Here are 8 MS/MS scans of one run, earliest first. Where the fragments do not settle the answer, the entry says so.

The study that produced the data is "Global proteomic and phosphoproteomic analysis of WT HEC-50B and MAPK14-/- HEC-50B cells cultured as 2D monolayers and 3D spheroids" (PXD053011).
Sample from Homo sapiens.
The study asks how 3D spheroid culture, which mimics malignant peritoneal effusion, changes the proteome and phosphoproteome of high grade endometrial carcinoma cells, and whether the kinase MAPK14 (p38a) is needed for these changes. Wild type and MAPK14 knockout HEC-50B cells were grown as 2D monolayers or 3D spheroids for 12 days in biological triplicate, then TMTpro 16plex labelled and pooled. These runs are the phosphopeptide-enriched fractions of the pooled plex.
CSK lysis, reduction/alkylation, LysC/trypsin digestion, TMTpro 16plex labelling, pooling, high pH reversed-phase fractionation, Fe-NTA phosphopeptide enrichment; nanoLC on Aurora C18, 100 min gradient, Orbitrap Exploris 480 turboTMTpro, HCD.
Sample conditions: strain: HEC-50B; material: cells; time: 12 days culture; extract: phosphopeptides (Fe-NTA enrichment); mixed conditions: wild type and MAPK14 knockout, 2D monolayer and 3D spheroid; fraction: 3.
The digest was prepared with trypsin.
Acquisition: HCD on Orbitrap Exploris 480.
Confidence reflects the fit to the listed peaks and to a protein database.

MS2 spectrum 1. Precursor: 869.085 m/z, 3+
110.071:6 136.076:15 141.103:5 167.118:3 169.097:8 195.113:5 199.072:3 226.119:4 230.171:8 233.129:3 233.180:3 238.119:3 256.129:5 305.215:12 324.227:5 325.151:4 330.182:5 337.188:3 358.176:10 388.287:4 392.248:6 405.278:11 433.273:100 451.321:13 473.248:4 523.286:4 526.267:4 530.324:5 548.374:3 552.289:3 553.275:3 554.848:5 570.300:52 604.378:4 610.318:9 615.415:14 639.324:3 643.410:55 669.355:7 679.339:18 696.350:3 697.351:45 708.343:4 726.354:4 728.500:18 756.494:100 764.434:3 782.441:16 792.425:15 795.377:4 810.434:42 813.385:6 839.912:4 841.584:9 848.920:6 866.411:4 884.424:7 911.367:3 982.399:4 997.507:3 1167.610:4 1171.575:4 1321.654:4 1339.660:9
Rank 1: [TMTpro]-SMSSIPPYPASSLASSS[Phospho]PPGSGR isolated at M+1 [highly likely]; [TMTpro]-SMSSIPPYPASSLASS[Phospho]SPPGSGR isolated at M+1 [less likely]
The peaks do not settle the modification site.
Matched intensity: 43%; Stretches of unproven order: P6-Y8, P9-L13, S15-S17, P19-R23
Peak identities for the leading candidate:
110.071 6 none
136.076 15 Imm-Y
141.103 5 none
167.118 3 none
169.097 8 none
195.113 5 none
199.072 3 none
226.119 4 none
230.171 8 none
233.129 3 none
233.180 3 none
238.119 3 internal PAS-H2O
256.129 5 internal PAS
305.215 12 intact tag
324.227 5 none
325.151 4 none
330.182 5 none
337.188 3 none
358.176 10 internal PPY
388.287 4 none
392.248 6 b1
405.278 11 none
433.273 100 none
451.321 13 none
473.248 4 y5
523.286 4 b2
526.267 4 internal PPYPA
530.324 5 none
548.374 3 none
552.289 3 y6-H2O
553.275 3 y6-NH3
554.848 5 none
570.300 52 y6
604.378 4 none
610.318 9 b3
615.415 14 none
639.324 3 y7-H3PO4
643.410 55 none
669.355 7 a4
679.339 18 b4-H2O
696.350 3 none
697.351 45 b4
708.343 4 none
726.354 4 y8-H3PO4
728.500 18 none
756.494 100 none
764.434 3 none
782.441 16 a5
792.425 15 b5-H2O
795.377 4 none
810.434 42 b5
813.385 6 y9-H3PO4
839.912 4 none
841.584 9 none
848.920 6 y18-H3PO4++
866.411 4 none
884.424 7 y10-H3PO4
911.367 3 y9
982.399 4 y10
997.507 3 y11-H3PO4
1167.610 4 b8
1171.575 4 y13-H3PO4
1321.654 4 none
1339.660 9 y15-H3PO4

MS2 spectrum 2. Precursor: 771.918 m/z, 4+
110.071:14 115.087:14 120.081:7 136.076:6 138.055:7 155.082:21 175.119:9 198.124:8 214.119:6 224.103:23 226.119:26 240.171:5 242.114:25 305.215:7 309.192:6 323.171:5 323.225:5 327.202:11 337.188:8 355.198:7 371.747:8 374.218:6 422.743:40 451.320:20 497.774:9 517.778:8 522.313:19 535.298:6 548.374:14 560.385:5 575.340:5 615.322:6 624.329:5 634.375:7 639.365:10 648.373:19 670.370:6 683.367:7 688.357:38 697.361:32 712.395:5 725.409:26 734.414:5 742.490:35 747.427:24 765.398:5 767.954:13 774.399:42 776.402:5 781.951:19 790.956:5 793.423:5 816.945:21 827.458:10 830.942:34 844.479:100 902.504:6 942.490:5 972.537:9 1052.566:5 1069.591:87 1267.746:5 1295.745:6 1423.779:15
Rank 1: [TMTpro]-VRLS[Phospho]PGPSSQPGLPGSLPQPPQPLHR isolated at M+1 [almost certain]
Matched intensity: 79%; Stretches of unproven order: V1-R2, L3-G6, P7-Q10, P11-G12, P14-L17, P21-Q22, P23-H25
Peak identities:
110.071 14 Imm-H
115.087 14 none
120.081 7 none
136.076 6 none
138.055 7 none
155.082 21 internal PG
175.119 9 y1
198.124 8 internal QP-CO
214.119 6 none
224.103 23 internal GPS-H2O
226.119 26 internal QP
240.171 5 none
242.114 25 internal GPS
305.215 7 intact tag
309.192 6 none
323.171 5 internal PQP
323.225 5 none
327.202 11 none
337.188 8 none
355.198 7 internal LPGS
371.747 8 b4-H3PO4++
374.218 6 y6++
422.743 40 y7++
451.320 20 none
497.774 9 b6++
517.778 8 none
522.313 19 y4
535.298 6 y9++
548.374 14 none
560.385 5 b2
575.340 5 none
615.322 6 none
624.329 5 b9-H2O++
634.375 7 none
639.365 10 none
648.373 19 b10-H3PO4++
670.370 6 internal PPQPLH
683.367 7 none
688.357 38 b10-H2O++
697.361 32 b10++
712.395 5 y13++
725.409 26 b12-H3PO4++
734.414 5 none
742.490 35 b4-H3PO4
747.427 24 y6
765.398 5 b12-H2O++
767.954 13 none
774.399 42 b12++
776.402 5 none
781.951 19 b13-H3PO4++
790.956 5 none
793.423 5 none
816.945 21 none
827.458 10 y7-NH3
830.942 34 b13++
844.479 100 y7
902.504 6 b16-H3PO4++
942.490 5 b16-H2O++
972.537 9 y8
1052.566 5 y9-NH3
1069.591 87 y9
1267.746 5 none
1295.745 6 b10-H3PO4
1423.779 15 y13

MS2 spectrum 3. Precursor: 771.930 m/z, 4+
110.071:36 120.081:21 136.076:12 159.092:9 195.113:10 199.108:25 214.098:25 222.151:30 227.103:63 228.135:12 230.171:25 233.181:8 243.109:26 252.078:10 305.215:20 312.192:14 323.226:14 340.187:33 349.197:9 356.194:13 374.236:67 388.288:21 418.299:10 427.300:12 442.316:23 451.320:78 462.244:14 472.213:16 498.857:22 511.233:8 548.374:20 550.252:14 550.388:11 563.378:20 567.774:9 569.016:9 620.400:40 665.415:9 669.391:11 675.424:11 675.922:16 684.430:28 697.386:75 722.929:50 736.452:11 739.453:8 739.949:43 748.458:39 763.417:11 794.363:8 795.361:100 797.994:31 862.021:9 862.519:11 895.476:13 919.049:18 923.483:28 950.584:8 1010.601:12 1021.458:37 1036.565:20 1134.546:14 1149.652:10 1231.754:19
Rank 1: [TMTpro]-S[Phospho]PPEPEIINQVQQNELK[TMTpro]K[TMTpro] isolated at M+1 [almost certain]
Matched intensity: 63%; Stretches of unproven order: P2-E4, P5-E6
Peak identities:
110.071 36 none
120.081 21 none
136.076 12 none
159.092 9 none
195.113 10 internal PP
199.108 25 internal PE-CO
214.098 25 none
222.151 30 none
227.103 63 internal PE
228.135 12 internal IN
230.171 25 none
233.181 8 none
243.109 26 internal NQ
252.078 10 none
305.215 20 intact tag
312.192 14 none
323.226 14 none
340.187 33 internal PEI
349.197 9 none
356.194 13 internal INQ
374.236 67 none
388.288 21 none
418.299 10 none
427.300 12 none
442.316 23 y2++
451.320 78 y1
462.244 14 none
472.213 16 b1
498.857 22 y3++
511.233 8 none
548.374 20 none
550.252 14 internal PPEPE
550.388 11 none
563.378 20 y4++
567.774 9 none
569.016 9 none
620.400 40 y5++
665.415 9 none
669.391 11 none
675.424 11 y6-H2O++
675.922 16 y6-NH3++
684.430 28 y6++
697.386 75 b4-H3PO4
722.929 50 none
736.452 11 none
739.453 8 y7-H2O++
739.949 43 y7-NH3++
748.458 39 y7++
763.417 11 none
794.363 8 none
795.361 100 b4
797.994 31 y8++
862.021 9 y9++
862.519 11 y9++ isotope
895.476 13 none
919.049 18 y10++
923.483 28 b6-H3PO4
950.584 8 none
1010.601 12 none
1021.458 37 b6
1036.565 20 b7-H3PO4
1134.546 14 b7
1149.652 10 b8-H3PO4
1231.754 19 none

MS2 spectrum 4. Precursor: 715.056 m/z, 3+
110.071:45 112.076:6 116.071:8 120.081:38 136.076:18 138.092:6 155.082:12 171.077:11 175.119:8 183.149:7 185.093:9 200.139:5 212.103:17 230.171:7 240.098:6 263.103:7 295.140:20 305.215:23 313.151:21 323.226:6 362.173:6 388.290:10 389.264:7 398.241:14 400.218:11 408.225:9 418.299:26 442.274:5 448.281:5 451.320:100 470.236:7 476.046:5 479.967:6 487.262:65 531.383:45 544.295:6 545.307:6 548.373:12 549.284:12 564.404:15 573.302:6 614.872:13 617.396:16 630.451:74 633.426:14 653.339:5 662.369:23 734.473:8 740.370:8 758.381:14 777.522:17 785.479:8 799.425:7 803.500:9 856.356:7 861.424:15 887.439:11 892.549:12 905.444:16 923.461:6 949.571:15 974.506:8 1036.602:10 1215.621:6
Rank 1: [TMTpro]-LIVFDGSSTSTS[Phospho]IK[TMTpro] [highly likely]; [TMTpro]-LIVFDGSSTST[Phospho]SIK[TMTpro] [less likely]
The peaks do not settle the modification site.
Matched intensity: 41%; Stretches of unproven order: S8-S12
Peak identities for the leading candidate:
110.071 45 none
112.076 6 none
116.071 8 none
120.081 38 Imm-F
136.076 18 none
138.092 6 none
155.082 12 none
171.077 11 none
175.119 8 none
183.149 7 none
185.093 9 none
200.139 5 none
212.103 17 none
230.171 7 none
240.098 6 none
263.103 7 none
295.140 20 none
305.215 23 intact tag
313.151 21 none
323.226 6 none
362.173 6 internal VFD
388.290 10 none
389.264 7 none
398.241 14 none
400.218 11 none
408.225 9 none
418.299 26 b1
442.274 5 none
448.281 5 none
451.320 100 y1
470.236 7 none
476.046 5 none
479.967 6 none
487.262 65 none
531.383 45 b2
544.295 6 none
545.307 6 none
548.373 12 none
549.284 12 none
564.404 15 y2
573.302 6 none
614.872 13 none
617.396 16 none
630.451 74 b3
633.426 14 y3-H3PO4
653.339 5 none
662.369 23 none
734.473 8 y4-H3PO4
740.370 8 none
758.381 14 none
777.522 17 b4
785.479 8 none
799.425 7 none
803.500 9 none
856.356 7 none
861.424 15 none
887.439 11 none
892.549 12 b5
905.444 16 none
923.461 6 none
949.571 15 b6
974.506 8 none
1036.602 10 b7
1215.621 6 none

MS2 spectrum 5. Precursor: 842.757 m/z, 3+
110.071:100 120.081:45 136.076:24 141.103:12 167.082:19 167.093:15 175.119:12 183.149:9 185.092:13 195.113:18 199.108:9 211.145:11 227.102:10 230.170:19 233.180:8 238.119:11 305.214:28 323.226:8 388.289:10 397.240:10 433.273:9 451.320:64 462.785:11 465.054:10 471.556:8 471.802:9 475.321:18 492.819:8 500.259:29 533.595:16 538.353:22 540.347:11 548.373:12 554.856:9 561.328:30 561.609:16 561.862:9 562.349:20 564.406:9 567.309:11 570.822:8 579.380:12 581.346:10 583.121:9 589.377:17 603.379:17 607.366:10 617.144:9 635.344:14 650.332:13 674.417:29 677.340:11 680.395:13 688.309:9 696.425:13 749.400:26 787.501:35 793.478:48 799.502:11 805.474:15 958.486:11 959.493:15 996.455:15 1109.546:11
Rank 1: [TMTpro]-QQILHSEEFLSFFDHSTR isolated at M+1 [highly likely]
Matched intensity: 34%; Stretches of unproven order: S6-E7, S11-D14, H15-T17
Peak identities:
110.071 100 Imm-H
120.081 45 Imm-F
136.076 24 none
141.103 12 none
167.082 19 none
167.093 15 none
175.119 12 y1
183.149 9 none
185.092 13 none
195.113 18 none
199.108 9 none
211.145 11 none
227.102 10 none
230.170 19 none
233.180 8 none
238.119 11 none
305.214 28 intact tag
323.226 8 none
388.289 10 none
397.240 10 none
433.273 9 b1
451.320 64 none
462.785 11 b5++
465.054 10 none
471.556 8 none
471.802 9 none
475.321 18 none
492.819 8 none
500.259 29 y4
533.595 16 none
538.353 22 none
540.347 11 none
548.373 12 none
554.856 9 none
561.328 30 b2
561.609 16 none
561.862 9 none
562.349 20 none
564.406 9 none
567.309 11 none
570.822 8 b7++
579.380 12 none
581.346 10 none
583.121 9 none
589.377 17 none
603.379 17 none
607.366 10 none
617.144 9 none
635.344 14 b8++
650.332 13 none
674.417 29 b3
677.340 11 none
680.395 13 none
688.309 9 none
696.425 13 none
749.400 26 none
787.501 35 b4
793.478 48 none
799.502 11 none
805.474 15 none
958.486 11 none
959.493 15 none
996.455 15 y8
1109.546 11 y9

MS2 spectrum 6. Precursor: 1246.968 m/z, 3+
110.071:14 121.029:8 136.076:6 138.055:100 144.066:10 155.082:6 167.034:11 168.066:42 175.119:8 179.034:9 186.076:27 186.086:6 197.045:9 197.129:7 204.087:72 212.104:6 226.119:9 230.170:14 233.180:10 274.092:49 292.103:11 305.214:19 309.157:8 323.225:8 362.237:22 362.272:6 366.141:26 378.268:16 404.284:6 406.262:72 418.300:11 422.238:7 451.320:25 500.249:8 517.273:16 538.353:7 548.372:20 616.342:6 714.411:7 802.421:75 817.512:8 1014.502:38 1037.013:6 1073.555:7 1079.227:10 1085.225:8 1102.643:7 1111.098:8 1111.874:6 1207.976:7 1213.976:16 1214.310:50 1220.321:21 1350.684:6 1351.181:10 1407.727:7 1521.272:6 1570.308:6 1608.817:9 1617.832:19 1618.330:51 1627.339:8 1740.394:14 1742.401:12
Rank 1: [TMTpro]-TPPNLLS[Phospho]TLQYPRPSSGTLASASPDWVGPSTR isolated at M+1 [about even]; [TMTpro]-TPPNLLSTLQYPRPSSGTLASAS[Phospho]PDWVGPSTR isolated at M+1 [less likely]; [TMTpro]-TPPNLLST[Phospho]LQYPRPSSGTLASASPDWVGPSTR isolated at M+1 [less likely]
The peaks do not settle the modification site.
Peak identities for the leading candidate:
110.071 14 none
121.029 8 none
136.076 6 Imm-Y
138.055 100 none
144.066 10 none
155.082 6 none
167.034 11 none
168.066 42 none
175.119 8 y1
179.034 9 none
186.076 27 none
186.086 6 none
197.045 9 none
197.129 7 none
204.087 72 none
212.104 6 none
226.119 9 none
230.170 14 none
233.180 10 none
274.092 49 none
292.103 11 none
305.214 19 intact tag
309.157 8 internal PPN
323.225 8 none
362.237 22 none
362.272 6 none
366.141 26 none
378.268 16 a1
404.284 6 none
406.262 72 b1
418.300 11 none
422.238 7 internal PPNL
451.320 25 none
500.249 8 y5-NH3
517.273 16 y5
538.353 7 none
548.372 20 none
616.342 6 y6
714.411 7 b4
802.421 75 y7
817.512 8 none
1014.502 38 y9
1037.013 6 none
1073.555 7 none
1079.227 10 none
1085.225 8 none
1102.643 7 none
1111.098 8 none
1111.874 6 none
1207.976 7 none
1213.976 16 precursor-H3PO4+++
1214.310 50 precursor-H3PO4+++ isotope
1220.321 21 none
1350.684 6 y26-H3PO4++
1351.181 10 y26-H3PO4++ isotope
1407.727 7 none
1521.272 6 none
1570.308 6 none
1608.817 9 none
1617.832 19 y31-H3PO4++
1618.330 51 y31-H3PO4++ isotope
1627.339 8 none
1740.394 14 none
1742.401 12 none

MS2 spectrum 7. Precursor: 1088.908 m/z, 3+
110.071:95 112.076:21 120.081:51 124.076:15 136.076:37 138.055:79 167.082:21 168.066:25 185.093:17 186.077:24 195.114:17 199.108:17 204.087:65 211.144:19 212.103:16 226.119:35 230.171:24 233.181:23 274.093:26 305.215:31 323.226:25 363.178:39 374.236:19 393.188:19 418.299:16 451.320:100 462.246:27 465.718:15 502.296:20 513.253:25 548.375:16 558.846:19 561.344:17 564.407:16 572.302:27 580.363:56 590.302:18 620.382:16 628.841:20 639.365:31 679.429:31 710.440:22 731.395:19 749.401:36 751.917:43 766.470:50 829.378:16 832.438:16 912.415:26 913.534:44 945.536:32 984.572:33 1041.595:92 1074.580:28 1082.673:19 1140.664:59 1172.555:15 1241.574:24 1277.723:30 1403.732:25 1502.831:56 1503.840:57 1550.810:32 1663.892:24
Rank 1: [TMTpro]-S[Phospho]QTQTLESLEFIPQHVGAFSVEK[TMTpro] isolated at M+1 [highly likely]; [TMTpro]-SQT[Phospho]QTLESLEFIPQHVGAFSVEK[TMTpro] isolated at M+1 [less likely]
The peaks do not settle the modification site.
Matched intensity: 62%; Stretches of unproven order: S1-Q4, T5-E7, S8-I12, P13-Q14
Peak identities for the leading candidate:
110.071 95 Imm-H
112.076 21 none
120.081 51 Imm-F
124.076 15 none
136.076 37 none
138.055 79 none
167.082 21 none
168.066 25 none
185.093 17 none
186.077 24 none
195.114 17 none
199.108 17 none
204.087 65 none
211.144 19 internal IP
212.103 16 none
226.119 35 internal PQ
230.171 24 none
233.181 23 none
274.093 26 none
305.215 31 intact tag
323.226 25 none
363.178 39 internal PQH
374.236 19 none
393.188 19 none
418.299 16 none
451.320 100 y1
462.246 27 internal PQHV
465.718 15 none
502.296 20 b2-H3PO4
513.253 25 none
548.375 16 none
558.846 19 none
561.344 17 none
564.407 16 none
572.302 27 none
580.363 56 y2
590.302 18 internal PQHVGA
620.382 16 none
628.841 20 none
639.365 31 y9++
679.429 31 y3
710.440 22 none
731.395 19 b4-H3PO4
749.401 36 none
751.917 43 y11++
766.470 50 y4
829.378 16 b4
832.438 16 none
912.415 26 b5-H2O
913.534 44 y5
945.536 32 b6-H3PO4
984.572 33 y6
1041.595 92 y7
1074.580 28 b7-H3PO4
1082.673 19 none
1140.664 59 y8
1172.555 15 b7
1241.574 24 b8-H2O
1277.723 30 y9
1403.732 25 b10-H3PO4
1502.831 56 y11
1503.840 57 y11 isotope
1550.810 32 b11-H3PO4
1663.892 24 b12-H3PO4

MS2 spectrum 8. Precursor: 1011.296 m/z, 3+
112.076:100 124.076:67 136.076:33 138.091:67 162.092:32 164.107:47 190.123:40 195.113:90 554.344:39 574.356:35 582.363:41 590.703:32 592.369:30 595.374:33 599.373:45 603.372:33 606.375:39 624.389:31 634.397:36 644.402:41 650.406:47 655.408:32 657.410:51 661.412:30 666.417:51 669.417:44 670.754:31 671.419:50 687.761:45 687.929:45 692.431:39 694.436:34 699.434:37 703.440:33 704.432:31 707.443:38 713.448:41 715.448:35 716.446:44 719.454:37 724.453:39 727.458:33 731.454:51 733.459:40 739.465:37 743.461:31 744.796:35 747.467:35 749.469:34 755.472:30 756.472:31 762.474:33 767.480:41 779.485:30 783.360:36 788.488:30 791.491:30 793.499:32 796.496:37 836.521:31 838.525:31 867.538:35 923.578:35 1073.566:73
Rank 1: unassigned